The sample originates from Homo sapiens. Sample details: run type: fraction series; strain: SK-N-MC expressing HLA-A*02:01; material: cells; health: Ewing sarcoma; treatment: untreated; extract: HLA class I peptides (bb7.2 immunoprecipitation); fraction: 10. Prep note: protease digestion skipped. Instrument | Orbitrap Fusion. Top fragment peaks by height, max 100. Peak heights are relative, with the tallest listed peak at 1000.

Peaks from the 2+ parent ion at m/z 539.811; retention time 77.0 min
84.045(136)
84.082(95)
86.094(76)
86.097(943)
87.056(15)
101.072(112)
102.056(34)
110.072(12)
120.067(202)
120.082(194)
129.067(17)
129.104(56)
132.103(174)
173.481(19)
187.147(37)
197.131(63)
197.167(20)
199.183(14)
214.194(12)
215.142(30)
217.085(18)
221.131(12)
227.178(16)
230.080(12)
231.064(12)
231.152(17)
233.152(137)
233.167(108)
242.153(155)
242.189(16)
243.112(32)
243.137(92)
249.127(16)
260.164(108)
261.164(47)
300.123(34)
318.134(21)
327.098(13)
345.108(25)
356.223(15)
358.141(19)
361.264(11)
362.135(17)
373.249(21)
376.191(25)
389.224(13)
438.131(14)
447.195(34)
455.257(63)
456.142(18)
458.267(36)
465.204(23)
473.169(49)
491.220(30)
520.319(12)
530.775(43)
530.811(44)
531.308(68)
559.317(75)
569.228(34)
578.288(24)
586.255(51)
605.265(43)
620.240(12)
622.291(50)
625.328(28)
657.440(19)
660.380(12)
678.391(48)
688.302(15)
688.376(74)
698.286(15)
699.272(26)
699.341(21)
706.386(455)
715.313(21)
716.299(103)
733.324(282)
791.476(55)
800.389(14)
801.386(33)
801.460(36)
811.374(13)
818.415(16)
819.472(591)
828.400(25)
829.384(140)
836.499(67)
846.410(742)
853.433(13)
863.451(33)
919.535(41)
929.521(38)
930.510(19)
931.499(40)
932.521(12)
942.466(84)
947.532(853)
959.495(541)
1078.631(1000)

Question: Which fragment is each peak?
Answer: 132.10 is y1, 260.16 is y2, 373.25 is y3, 520.32 is y4, 242.19 is b2, 458.27 is b4, 559.32 is b5, 706.39 is b6, 819.47 is b7, 947.53 is b8, 242.15 is y2-H2O, 243.14 is y2-NH3, 356.22 is y3-NH3, 932.52 is y8-H2O, 688.38 is b6-H2O, 801.46 is b7-H2O, 929.52 is b8-H2O, 930.51 is b8-NH3, 214.19 is a2, 678.39 is a6, 791.48 is a7, 919.54 is a8, 530.81 is parent-H2O²⁺, 531.31 is parent-NH3²⁺, 1078.63 is parent, 217.09 is int. SE, 221.13 is int. TF-CO, 233.17 is int. FL-CO, 249.13 is int. TF, 261.16 is int. FL, 300.12 is int. SET-H2O, 318.13 is int. SET, 389.22 is int. FLQ, 465.20 is int. SETF, 84.05 is imm(E-H2O), 84.08 is imm(K-NH3), 86.10 is imm(L/I), 101.07 is imm(Q), 102.06 is imm(E), 120.08 is imm(F)

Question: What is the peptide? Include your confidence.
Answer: KLSETFLQI
ID confidence: near certain

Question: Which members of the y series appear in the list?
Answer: y1, y2, y3 and y4.